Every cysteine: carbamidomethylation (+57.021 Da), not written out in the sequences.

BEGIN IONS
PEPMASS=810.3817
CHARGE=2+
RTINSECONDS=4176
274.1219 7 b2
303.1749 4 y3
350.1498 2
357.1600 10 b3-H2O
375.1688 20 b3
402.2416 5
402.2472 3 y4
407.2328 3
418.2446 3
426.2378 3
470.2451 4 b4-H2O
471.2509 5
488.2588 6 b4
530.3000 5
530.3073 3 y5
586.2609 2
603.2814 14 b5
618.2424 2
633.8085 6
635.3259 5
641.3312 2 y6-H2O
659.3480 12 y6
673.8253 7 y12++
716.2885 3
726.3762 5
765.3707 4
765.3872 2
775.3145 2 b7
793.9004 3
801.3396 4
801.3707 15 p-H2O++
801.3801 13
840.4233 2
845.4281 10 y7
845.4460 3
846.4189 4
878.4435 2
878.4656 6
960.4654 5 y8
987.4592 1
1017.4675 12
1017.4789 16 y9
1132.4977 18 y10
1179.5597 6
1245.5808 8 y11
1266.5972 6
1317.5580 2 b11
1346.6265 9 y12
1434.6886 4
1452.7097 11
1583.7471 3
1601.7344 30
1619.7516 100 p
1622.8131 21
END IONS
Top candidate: CLTLDGDWEQVAGR
Est. probability: 99%
Chemical formula: C68H106N20O24S
Monoisotopic mass: 1618.7410 Da
Error: +4.9 ppm
Share of listed intensity explained: 60%
Measured neutral mass: 1618.749 Da
Order taken from the database: C1-L2, A12-R14

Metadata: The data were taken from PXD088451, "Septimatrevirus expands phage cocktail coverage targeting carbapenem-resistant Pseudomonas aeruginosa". Cleavage enzyme: trypsin. These spectra were measured on timsTOF HT.